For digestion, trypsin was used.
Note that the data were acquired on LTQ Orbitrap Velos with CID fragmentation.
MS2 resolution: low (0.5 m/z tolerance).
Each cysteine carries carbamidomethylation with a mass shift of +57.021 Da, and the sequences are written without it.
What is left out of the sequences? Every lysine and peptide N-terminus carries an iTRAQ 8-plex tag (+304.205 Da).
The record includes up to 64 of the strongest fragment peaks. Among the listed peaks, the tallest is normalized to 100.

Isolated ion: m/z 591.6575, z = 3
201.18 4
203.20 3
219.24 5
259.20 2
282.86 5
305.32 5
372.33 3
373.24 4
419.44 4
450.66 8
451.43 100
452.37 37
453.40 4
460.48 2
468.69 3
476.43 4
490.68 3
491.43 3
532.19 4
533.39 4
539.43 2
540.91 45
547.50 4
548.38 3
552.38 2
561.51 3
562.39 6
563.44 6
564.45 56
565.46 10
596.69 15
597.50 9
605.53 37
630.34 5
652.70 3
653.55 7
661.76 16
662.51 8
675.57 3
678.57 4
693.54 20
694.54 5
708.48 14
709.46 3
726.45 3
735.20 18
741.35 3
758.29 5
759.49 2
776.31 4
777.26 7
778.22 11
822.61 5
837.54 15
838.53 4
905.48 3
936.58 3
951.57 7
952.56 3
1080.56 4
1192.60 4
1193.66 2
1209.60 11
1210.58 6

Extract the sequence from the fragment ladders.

At charge 3+, a precursor m/z of 591.6575 gives a neutral mass of 1771.951 Da.

y ions read from the C-terminal end; the starting point is water plus a proton (19.018):
y1 451.43: +432.41 = K(+304.21)
y2 564.45: +113.02 = L/I
y3 693.54: +129.09 = E
y4 822.61: +129.07 = E
y5 936.58: +113.97 = N
The last y ion falls 836.38 short of MH+, which corresponds to a gap (residues unknown)

We read the b series from the N-terminus, starting from a proton (1.007):
b? 708.48: +707.47 = a gap (residues unknown)
b? 837.54: +129.06 = E
b? 951.57: +114.03 = N
b? 1080.56: +128.99 = E
b? 1209.60: +129.04 = E
Interval from the last b ion to the full peptide (MH+ less H2O): 545.35 = possibly K(+304.21) + L/I

Putting the steps together: [707.47]ENEELK. This is not a full sequence. Leu and Ile weigh the same, so both are written L.

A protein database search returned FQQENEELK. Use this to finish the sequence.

The gap of 707.47 is [iTRAQ8plex]-FQQ, calculated 707.391.
Whole peptide: calculated 1771.957 Da, measured 1771.951.

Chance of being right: 0.99
Peak annotations: 451.43 is y1, 564.45 is y2, 540.91 is b6^2+, 605.53 is b7^2+, 693.54 is y3, 661.76 is y8^2+ or b8^2+, 837.54 is b4, 708.48 is b3, 1209.60 is b7, 565.46 is y2 iso1, 951.57 is b5, 1210.58 is b7 iso1, 563.44 is b2-NH3, 562.39 is b2-H2O, 694.54 is y3 iso1, 822.61 is y4, 1080.56 is b6, 419.44 is b4^2+, 838.53 is b4 iso1, 1192.60 is b7-NH3, 476.43 is b5^2+, 547.50 is y2-NH3, 675.57 is y3-H2O, 936.58 is y5, 952.56 is b5 iso1, 709.46 is b3 iso1, 552.38 is a2